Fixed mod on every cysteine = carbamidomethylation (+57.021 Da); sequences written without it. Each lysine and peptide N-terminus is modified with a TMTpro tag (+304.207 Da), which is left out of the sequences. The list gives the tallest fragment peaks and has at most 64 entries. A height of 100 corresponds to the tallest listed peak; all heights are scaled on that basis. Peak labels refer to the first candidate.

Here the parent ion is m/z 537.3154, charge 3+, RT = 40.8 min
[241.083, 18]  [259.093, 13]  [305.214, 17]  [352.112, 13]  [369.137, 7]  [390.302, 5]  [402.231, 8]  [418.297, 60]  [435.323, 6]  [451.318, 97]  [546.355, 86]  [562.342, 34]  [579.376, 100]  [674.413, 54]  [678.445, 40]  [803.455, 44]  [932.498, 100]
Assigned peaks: 579.38: y2, 932.50: b5, 451.32: y1, 546.36: b2, 418.30: b1, 674.41: b3, 803.46: b4, 678.45: y3, 241.08: int(EE-H2O), 305.21: intact tag, 259.09: int(EE), 390.30: a1
Ranking:
1. LQQEEVQK [very high]
Modifications: only the fixed ones
Chemical formula: C58[13C]14H122N14[15N]4O22
Error: -5.5 ppm
Explained intensity: 90%
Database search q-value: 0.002
From protein: Kinectin (KTN1, Q86UP2)
Protein positions: 469-476
Organism: Homo sapiens
Residues whose order the peaks leave open: none

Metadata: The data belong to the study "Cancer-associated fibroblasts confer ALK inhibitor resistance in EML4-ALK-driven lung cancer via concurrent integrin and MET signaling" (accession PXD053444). Sample origin: Homo sapiens. The sample: run type: fraction series; extract: whole proteome (no phospho-enrichment); tmt channels: vehicle (DMSO) or ALK inhibitor (AL1), monoculture or coculture with fibroblasts, 4 replicates each; fraction: 12. The protease here was trypsin. Measurements were performed with Q Exactive as the instrument.